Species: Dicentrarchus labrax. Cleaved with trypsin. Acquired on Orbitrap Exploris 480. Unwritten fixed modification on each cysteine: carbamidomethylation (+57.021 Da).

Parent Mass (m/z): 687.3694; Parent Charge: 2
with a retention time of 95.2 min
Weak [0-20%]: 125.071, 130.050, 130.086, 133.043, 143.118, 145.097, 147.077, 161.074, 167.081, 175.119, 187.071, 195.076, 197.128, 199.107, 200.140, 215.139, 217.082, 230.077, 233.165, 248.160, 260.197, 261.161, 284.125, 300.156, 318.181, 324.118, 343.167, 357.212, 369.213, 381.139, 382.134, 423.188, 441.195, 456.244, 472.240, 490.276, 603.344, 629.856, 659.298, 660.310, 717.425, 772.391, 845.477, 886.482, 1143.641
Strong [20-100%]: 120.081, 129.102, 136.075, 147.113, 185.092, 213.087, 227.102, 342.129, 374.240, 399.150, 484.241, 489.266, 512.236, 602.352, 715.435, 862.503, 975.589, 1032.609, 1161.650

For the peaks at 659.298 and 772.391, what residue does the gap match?
Gap of 113.093 observed, consistent with residue mass 113.084 for leucine or isoleucine (L/I).

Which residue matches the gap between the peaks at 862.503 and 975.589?
A difference of 113.086 is observed; it matches leucine or isoleucine (L/I), residue mass 113.084.

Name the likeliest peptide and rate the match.
1) DPEGLFLLDNIK (0.99)

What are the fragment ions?
y1 at 147.113, y2 at 260.197, y3 at 374.240, y4 at 489.266, y5 at 602.352, y6 at 715.435, y7 at 862.503, y8 at 975.589, y9 at 1032.609, y10 at 1161.650, y11^2+ at 629.856, b2 at 213.087, b3 at 342.129, b4 at 399.150, b5 at 512.236, b6 at 659.298, b7 at 772.391, y1-18 at 129.102, y1-17 at 130.086, y3-17 at 357.212, y4-17 at 472.240, y7-17 at 845.477, y10-18 at 1143.641, b2-18 at 195.076, b3-18 at 324.118, b4-18 at 381.139, a2 at 185.092, a5 at 484.241, internal EG at 187.071, internal PE-28 at 199.107, internal PE at 227.102, internal DN at 230.077, internal LF-28 at 233.165, internal LF at 261.161, internal PEG at 284.125, internal EGL at 300.156, internal GLF at 318.181, internal LLDN at 456.244, immonium F at 120.081